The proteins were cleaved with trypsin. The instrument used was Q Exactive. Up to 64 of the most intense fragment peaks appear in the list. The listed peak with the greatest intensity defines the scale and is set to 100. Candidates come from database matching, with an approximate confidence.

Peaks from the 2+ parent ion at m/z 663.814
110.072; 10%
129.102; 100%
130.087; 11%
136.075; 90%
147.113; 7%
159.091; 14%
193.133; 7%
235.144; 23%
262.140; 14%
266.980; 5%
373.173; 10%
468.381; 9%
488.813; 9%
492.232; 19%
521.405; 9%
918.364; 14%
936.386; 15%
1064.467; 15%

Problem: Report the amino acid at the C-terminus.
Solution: Lysine (K).

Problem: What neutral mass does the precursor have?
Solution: Subtract 1.00728 from the m/z and multiply the result by 2: 1325.613 Da.

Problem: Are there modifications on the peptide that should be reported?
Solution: The answer is no.

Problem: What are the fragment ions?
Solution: y1 +K = 147.11; y2 +D = 262.14; y4 +TE = 492.23; y7 +EEW = 936.39; y1-18 = 129.10; y1-17 = 130.09; y3-18 = 373.17; a2 = 235.14; immonium Y = 136.08; immonium W = 159.09

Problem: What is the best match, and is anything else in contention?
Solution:
#1 VYKEEWTEDK (0.90)

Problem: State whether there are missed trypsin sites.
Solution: 1, namely after K3.